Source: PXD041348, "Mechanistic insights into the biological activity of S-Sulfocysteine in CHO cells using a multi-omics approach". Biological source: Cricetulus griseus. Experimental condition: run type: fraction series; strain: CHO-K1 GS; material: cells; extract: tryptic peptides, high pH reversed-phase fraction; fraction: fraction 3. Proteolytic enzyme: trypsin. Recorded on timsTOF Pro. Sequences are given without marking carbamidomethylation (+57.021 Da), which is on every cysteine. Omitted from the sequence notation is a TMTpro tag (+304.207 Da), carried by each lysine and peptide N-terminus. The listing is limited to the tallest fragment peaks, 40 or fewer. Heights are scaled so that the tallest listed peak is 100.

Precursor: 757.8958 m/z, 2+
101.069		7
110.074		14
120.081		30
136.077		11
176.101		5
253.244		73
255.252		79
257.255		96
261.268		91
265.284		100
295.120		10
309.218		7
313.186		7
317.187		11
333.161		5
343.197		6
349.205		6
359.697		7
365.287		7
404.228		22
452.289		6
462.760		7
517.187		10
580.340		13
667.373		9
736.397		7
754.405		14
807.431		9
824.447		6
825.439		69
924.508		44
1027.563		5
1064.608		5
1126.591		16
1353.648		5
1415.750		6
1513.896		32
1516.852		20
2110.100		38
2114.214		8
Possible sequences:
1. FQSSAVMALQE: 99%
Mods: only the fixed ones | Mass error: -0.0 ppm | Intensity explained: 24% | Backbone bonds with an ion: 7 of 10 | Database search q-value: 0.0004
Ions assigned:
mz,ion
120.081,immonium F
313.186,int ALQ
452.289,b1
580.340,b2
667.373,b3
736.397,b4-18
754.405,b4
807.431,b5-18
825.439,b5
924.508,b6
1126.591,b8